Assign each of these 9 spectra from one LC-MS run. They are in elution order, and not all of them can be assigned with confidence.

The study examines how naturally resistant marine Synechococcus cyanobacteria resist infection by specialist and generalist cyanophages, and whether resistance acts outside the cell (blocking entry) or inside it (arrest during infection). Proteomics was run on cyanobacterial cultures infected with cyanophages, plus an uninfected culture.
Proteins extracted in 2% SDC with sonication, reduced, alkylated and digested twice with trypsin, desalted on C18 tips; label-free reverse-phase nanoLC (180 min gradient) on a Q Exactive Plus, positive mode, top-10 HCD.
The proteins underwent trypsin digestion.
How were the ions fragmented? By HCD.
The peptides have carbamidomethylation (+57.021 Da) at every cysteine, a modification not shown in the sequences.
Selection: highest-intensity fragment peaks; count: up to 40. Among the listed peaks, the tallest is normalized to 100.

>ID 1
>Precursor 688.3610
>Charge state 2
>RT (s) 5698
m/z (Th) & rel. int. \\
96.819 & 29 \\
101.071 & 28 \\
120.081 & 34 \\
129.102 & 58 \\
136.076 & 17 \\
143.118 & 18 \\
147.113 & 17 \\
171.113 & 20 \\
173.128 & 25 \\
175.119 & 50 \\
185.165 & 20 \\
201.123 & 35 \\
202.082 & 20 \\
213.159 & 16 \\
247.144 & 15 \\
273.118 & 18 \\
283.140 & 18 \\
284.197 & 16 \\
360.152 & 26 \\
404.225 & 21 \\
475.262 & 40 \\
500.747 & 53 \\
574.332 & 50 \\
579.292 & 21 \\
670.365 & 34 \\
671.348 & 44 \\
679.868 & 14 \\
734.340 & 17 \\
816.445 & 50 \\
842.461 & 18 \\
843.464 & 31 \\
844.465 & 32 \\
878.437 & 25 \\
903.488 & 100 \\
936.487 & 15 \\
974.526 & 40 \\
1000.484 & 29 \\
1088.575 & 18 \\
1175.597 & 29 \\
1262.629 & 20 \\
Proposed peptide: ISSNAST(fo)IVASAAR (prob. 85%)
Matched peaks:
175.119: y1
404.225: y4
475.262: y5
574.332: y6
903.488: y9
974.526: y10
1088.575: y11
1175.597: y12
1262.629: y13
201.123: b2
173.128: a2
143.118: VA-28 internal
171.113: VA internal
185.165: IV-28 internal
202.082: SN internal
213.159: IV internal
273.118: SNA internal
284.197: IVA internal
360.152: SSNA internal

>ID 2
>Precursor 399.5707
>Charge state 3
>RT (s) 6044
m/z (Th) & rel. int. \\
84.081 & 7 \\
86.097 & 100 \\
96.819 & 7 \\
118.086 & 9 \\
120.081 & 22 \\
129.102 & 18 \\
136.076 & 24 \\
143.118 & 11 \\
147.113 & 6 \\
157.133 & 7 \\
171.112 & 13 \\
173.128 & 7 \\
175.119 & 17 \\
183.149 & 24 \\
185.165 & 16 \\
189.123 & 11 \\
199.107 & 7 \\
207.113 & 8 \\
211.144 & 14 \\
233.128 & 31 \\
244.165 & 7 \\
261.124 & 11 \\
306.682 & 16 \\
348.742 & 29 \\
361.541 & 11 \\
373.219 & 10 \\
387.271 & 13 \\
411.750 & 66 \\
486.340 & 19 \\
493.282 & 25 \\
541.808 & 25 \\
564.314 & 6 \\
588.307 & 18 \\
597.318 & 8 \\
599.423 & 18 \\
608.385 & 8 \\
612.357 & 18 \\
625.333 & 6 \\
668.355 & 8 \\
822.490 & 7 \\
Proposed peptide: IPYPIPSRPR via the M+1 peak (prob. 99%)
Matched peaks:
175.119: y1
612.357: y5
306.682: y5(2+)
822.490: y7
411.750: y7(2+)
493.282: y8(2+)
541.808: y9(2+)
361.541: y9(3+)
211.144: b2
183.149: a2
233.128: PY-28 internal
261.124: PY internal
86.097: L/I immonium
136.076: Y immonium

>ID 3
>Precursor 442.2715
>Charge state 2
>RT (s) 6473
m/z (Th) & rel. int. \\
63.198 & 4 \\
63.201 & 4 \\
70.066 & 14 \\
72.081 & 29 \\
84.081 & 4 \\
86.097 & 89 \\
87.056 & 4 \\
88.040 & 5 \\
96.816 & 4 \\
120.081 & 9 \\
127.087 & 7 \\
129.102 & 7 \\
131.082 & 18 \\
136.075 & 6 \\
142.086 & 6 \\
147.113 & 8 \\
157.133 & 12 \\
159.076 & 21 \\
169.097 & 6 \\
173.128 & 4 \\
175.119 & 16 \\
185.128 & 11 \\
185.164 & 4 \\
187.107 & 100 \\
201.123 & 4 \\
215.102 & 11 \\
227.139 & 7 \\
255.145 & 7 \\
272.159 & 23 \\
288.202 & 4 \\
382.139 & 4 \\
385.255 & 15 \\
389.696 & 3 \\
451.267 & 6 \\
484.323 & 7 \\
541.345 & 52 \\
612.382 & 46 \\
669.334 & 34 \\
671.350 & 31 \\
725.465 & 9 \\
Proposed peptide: SALAGVLPR (prob. 99%)
Matched peaks:
175.119: y1
385.255: y3
484.323: y4
541.345: y5
725.465: y7
159.076: b2
272.159: b3
255.145: y2-17
131.082: a2
157.133: AL-28 internal
185.128: AL internal
70.066: P immonium
72.081: V immonium
86.097: L/I immonium

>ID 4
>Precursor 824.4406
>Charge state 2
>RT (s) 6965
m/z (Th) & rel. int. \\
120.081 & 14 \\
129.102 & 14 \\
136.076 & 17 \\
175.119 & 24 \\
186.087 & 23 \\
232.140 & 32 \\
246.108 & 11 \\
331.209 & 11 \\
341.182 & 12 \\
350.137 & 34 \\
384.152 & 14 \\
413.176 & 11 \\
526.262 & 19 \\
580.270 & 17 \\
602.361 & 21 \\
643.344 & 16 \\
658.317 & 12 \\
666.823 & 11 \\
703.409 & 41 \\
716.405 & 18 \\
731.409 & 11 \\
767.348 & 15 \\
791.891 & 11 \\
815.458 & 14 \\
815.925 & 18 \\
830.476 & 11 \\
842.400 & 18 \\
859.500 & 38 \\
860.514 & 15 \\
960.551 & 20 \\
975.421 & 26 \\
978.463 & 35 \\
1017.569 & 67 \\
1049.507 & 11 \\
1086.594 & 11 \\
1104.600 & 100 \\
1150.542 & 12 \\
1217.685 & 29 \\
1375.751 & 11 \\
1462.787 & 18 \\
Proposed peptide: GQSGTLSGTGVTGTLVGR (prob. 99%)
Matched peaks:
175.119: y1
232.140: y2
331.209: y3
602.361: y6
703.409: y7
859.500: y9
960.551: y10
1017.569: y11
1104.600: y12
1217.685: y13
1375.751: y15
1462.787: y16
186.087: b2
1086.594: y12-18
413.176: b5-18
526.262: b6-18
815.925: precursor-17(2+)
246.108: SGT internal

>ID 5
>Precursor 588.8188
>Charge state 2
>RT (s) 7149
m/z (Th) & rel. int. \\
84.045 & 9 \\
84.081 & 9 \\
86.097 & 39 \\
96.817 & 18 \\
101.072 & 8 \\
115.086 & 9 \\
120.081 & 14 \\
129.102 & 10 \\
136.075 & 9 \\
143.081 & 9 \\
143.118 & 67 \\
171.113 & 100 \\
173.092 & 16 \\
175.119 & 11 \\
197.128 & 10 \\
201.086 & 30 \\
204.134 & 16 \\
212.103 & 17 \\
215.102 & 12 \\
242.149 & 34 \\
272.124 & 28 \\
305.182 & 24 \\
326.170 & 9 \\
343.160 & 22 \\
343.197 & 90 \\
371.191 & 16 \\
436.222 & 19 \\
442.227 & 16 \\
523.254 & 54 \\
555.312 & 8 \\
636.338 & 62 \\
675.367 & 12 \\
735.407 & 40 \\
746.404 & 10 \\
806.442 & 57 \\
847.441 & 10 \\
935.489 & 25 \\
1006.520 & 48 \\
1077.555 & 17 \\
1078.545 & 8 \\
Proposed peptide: no peptide assigned

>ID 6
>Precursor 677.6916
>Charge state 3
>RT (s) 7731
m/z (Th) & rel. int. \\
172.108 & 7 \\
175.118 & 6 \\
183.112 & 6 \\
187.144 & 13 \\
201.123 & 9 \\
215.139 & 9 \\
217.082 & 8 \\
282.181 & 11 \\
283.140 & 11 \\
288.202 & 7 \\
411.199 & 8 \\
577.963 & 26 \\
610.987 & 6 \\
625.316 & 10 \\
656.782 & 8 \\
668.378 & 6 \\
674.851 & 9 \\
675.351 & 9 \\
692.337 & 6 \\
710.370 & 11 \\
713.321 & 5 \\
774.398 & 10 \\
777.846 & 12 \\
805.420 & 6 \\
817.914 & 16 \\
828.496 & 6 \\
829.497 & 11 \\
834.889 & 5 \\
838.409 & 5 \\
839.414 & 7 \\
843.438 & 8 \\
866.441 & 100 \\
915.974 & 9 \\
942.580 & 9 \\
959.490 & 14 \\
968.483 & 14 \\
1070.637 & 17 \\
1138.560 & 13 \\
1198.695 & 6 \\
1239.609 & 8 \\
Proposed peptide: ISVPSQAVGVRPSAS(fo)FTSGR (prob. 10%); or ISVPSQAVGVRPSASFTS(fo)GR (prob. 10%); or ISVPSQAVGVRPS(fo)ASFTSGR (prob. 10%); or ISVPSQAVGVRPSASFT(fo)SGR (prob. 5%)
Same sequence; the site is what is uncertain.
Matched peaks for the leading candidate:
175.118: y1
625.316: y12(2+)
674.851: y13(2+)
710.370: y14(2+)
774.398: y15(2+)
817.914: y16(2+)
866.441: y17(2+)
577.963: y17(3+)
915.974: y18(2+)
610.987: y18(3+)
959.490: y19(2+)
201.123: b2
183.112: b2-18
282.181: b3-18
675.351: y13(2+) isotope

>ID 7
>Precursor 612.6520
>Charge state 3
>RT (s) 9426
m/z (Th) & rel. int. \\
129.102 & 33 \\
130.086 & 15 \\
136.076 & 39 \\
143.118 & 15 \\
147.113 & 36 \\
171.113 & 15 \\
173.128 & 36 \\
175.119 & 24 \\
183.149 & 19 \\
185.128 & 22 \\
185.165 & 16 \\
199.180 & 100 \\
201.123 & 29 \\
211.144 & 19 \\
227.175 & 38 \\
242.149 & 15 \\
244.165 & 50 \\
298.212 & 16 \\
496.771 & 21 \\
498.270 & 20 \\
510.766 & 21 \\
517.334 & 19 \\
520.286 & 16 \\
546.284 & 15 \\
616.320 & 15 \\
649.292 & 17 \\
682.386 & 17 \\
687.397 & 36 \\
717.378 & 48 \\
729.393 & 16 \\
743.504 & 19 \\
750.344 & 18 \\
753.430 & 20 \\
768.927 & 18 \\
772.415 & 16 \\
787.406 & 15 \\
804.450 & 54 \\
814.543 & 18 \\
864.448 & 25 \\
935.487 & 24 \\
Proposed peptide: IGGAQAIAAM(ox)AFGTESVPK via the M+1 peak (prob. 99%)
Matched peaks:
147.113: y1
244.165: y2
717.378: y7
864.448: y8
935.487: y9
171.113: b2
498.270: b6
682.386: b8
753.430: b9
129.102: y1-18
130.086: y1-17
143.118: a2

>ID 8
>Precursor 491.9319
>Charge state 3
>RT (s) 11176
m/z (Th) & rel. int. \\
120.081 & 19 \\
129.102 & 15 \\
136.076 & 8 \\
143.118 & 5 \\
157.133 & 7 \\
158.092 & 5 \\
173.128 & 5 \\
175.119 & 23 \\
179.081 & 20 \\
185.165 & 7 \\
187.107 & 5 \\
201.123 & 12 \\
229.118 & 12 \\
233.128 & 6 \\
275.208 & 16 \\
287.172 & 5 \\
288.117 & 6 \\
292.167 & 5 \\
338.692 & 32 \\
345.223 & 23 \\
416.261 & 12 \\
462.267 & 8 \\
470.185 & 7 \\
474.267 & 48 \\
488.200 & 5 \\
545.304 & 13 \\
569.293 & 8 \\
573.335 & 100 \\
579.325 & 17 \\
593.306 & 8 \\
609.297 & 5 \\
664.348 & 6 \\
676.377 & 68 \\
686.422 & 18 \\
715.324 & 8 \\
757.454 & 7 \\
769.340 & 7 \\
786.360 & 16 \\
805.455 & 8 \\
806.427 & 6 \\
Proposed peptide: LDDGSLNAIVEAVR via the M+2 peak (prob. 99%)
Matched peaks:
175.119: y1
345.223: y3
474.267: y4
573.335: y5
287.172: y5(2+)
686.422: y6
757.454: y7
229.118: b2
488.200: b5
715.324: b7
786.360: b8
158.092: y1-17
470.185: b5-18
769.340: b8-17
201.123: a2

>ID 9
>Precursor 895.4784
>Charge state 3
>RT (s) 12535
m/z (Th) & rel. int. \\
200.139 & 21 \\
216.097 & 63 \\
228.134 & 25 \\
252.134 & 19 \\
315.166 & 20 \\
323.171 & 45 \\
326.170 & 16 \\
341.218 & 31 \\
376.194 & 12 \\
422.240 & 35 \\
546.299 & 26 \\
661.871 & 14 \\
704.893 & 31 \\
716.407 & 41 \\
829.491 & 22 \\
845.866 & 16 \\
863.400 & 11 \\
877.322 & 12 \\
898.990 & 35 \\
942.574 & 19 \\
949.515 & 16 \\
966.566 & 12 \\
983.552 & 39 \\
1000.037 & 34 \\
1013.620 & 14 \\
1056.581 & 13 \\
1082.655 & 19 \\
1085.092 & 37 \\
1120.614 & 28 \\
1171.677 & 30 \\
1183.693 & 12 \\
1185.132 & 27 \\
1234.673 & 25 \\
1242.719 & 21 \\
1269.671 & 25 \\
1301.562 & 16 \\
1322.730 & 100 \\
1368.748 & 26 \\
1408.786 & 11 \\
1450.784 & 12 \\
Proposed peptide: SQVEAGITTPSEDGKTPLEQLLTIR via the M+1 peak (prob. 90%)
Matched peaks:
1082.655: y9
898.990: y16(2+)
949.515: y17(2+)
1000.037: y18(2+)
1056.581: y19(2+)
1085.092: y20(2+)
1120.614: y21(2+)
1185.132: y22(2+)
1234.673: y23(2+)
216.097: b2
315.166: b3